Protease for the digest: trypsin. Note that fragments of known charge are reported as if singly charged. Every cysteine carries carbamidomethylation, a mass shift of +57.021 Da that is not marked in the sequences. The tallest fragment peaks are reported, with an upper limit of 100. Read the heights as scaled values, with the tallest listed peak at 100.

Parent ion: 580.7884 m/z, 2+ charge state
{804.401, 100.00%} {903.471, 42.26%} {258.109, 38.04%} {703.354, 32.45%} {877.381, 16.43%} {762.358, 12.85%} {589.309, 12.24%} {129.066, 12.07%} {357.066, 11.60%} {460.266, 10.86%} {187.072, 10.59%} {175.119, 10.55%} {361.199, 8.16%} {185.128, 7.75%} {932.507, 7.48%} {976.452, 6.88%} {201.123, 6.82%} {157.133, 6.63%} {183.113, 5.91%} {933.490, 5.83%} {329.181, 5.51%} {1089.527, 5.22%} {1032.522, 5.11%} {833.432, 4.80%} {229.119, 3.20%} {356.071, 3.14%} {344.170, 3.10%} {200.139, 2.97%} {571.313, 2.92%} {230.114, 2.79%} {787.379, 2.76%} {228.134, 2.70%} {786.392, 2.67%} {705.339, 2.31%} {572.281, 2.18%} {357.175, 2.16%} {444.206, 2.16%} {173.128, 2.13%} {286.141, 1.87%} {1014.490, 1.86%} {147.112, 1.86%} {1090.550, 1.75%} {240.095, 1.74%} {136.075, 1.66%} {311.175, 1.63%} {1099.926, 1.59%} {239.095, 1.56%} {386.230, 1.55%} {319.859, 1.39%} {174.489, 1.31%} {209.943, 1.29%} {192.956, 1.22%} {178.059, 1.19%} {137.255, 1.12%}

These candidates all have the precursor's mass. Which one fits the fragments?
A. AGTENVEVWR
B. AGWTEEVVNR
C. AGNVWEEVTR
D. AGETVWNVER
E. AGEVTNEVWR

Chosen: E (AGEVTNEVWR).

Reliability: 99%
Fragment annotation:
175.119 → y1
361.199 → y2
460.266 → y3
589.309 → y4
703.354 → y5
804.401 → y6
903.471 → y7
1032.522 → y8
1089.527 → y9
129.066 → b2
258.109 → b3
357.175 → b4
344.170 → y2-NH3
786.392 → y6-H2O
787.379 → y6-NH3
240.095 → b3-H2O
230.114 → a3
329.181 → a4
572.281 → p-NH3^2
173.128 → int(VT-CO)
183.113 → int(VT-H2O)
187.072 → int(GE)
201.123 → int(VT)
229.119 → int(EV)
286.141 → int(GEV)
444.206 → int(EVTN)